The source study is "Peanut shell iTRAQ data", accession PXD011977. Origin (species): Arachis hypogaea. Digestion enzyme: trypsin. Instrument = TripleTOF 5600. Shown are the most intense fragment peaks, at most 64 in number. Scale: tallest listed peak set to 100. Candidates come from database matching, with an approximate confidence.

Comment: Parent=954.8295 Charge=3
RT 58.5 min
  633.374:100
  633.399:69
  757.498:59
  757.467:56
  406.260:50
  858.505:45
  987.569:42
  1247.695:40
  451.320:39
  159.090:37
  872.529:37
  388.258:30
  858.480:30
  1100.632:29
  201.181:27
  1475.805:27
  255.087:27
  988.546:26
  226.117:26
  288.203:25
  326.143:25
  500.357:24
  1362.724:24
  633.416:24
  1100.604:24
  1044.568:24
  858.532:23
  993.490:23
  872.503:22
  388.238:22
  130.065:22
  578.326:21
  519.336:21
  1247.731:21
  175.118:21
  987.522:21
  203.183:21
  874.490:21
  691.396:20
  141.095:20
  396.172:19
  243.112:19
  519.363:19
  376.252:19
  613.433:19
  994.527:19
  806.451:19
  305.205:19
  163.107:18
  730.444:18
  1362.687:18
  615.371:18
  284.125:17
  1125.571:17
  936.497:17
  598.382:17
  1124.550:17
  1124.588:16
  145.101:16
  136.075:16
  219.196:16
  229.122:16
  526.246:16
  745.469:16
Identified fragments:
mz,ion
175.118,y1
288.203,y2
500.357,y4
613.433,y5
757.498,y7
872.529,y8
987.569,y9
1100.632,y10
1247.695,y11
1362.724,y12
1475.805,y13
406.260,b1
519.336,b2
633.399,b3
730.444,b4
858.505,b5
1044.568,b6
994.527,y17-NH3²⁺
615.371,b3-H2O
526.246,internal NPQW
159.090,imm W
Peptide candidates:
- (+304.21)-TLNPQWNQTLDFLDDGSLLVLR 99%
Modifications: an iTRAQ 8-plex tag on the N-terminus; Bonds covered: 17 of 21; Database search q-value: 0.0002; Protein: C2 domain-containing protein (Ahy_A03g014257, A0A445DXC0); Location: 643-664; Protein's organism: Arachis hypogaea
Probably mixed in: (+304.21)-AMALNMGMLASYDQSVEFFK(+304.21), 3+, precursor 954.48. Ions: y1 451.320, b3 578.326, y2 598.382, y4 874.490, b6 936.497, b8 1124.550